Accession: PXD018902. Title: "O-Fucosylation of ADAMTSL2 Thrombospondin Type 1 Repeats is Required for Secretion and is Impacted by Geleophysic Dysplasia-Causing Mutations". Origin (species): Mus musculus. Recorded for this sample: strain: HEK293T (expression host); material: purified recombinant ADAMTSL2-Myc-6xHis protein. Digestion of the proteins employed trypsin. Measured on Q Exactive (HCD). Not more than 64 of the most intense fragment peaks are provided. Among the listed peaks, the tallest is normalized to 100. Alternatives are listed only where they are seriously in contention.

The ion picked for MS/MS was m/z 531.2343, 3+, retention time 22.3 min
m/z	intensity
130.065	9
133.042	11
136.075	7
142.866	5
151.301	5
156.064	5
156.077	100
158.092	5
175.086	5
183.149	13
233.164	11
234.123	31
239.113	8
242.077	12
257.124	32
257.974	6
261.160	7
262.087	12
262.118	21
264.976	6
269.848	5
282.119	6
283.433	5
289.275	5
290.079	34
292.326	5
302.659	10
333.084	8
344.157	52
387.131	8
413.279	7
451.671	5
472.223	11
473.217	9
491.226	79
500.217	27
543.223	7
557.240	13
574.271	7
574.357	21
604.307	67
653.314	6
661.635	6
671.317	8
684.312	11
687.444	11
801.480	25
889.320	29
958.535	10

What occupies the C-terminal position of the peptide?
That is histidine (H).

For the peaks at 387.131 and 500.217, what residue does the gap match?
The interval measures 113.086 and matches leucine or isoleucine (L/I), residue mass 113.084.

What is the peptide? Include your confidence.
{"C[Carbamidomethyl]EPIGC[Carbamidomethyl]DGVLFSTH": "99%"}

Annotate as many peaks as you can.
133.04 a1; 156.08 y1; 233.16 int. LF-CO; 239.11 y2-H2O; 257.12 y2; 261.16 int. LF; 262.09 a2; 290.08 b2; 302.66 y5^2+; 333.08 int. GC[Carbamidomethyl]D; 344.16 y3; 387.13 b3; 472.22 a4; 473.22 y4-H2O; 491.23 y4; 500.22 b4; 543.22 int. PIGC[Carbamidomethyl]D; 557.24 b5; 604.31 y5; 889.32 b8

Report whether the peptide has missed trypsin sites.
No missed cleavages.

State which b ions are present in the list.
b2, b3, b4, b5 and b8.